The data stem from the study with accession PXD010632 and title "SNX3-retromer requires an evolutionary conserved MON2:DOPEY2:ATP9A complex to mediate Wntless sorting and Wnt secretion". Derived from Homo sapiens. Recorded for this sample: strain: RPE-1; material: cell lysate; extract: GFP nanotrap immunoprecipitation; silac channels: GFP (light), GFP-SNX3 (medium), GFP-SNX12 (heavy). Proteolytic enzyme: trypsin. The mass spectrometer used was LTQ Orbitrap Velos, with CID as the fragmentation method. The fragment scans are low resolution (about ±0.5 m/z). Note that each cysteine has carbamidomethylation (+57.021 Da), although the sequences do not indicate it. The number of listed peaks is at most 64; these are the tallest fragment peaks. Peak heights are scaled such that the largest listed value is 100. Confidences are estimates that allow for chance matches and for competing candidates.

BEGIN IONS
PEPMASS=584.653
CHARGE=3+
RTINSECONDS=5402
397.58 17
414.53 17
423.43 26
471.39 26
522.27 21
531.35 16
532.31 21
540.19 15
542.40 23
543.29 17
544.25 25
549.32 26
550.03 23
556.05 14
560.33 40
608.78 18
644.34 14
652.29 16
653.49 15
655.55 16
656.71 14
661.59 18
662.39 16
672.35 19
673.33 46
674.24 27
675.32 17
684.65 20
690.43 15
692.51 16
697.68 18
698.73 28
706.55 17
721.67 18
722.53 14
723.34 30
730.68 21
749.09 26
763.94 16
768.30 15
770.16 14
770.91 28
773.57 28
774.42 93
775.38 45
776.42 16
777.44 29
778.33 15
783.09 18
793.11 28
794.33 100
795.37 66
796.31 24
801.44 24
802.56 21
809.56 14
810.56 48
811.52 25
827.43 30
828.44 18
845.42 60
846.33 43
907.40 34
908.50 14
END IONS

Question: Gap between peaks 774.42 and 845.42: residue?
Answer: The interval measures 71.00 and matches alanine (A), residue mass 71.04.

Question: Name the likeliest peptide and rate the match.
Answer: K(+4)CMLDAALATLNTHGK(+4) (0.99)

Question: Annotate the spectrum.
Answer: y8^2+ at 423.43, b10^2+ at 540.19, y5 at 560.33, b5 at 652.29, y6 at 673.33, b6 at 723.34, y7 at 774.42, y7 isotope at 775.38, b7 at 794.33, b7 isotope at 795.37, b15^2+ or y15-18^2+ at 801.44, y15^2+ at 810.56, y8 at 845.42, b8 at 907.40, b8 isotope at 908.50

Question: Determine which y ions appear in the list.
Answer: y5, y6, y7, y8 and y15.

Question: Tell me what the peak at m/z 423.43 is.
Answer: The ion y8^2+ accounts for m/z 423.43: the last 8 residues (ATLNTHGK), charge 2+.

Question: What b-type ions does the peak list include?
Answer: b5, b6, b7, b8 and b10.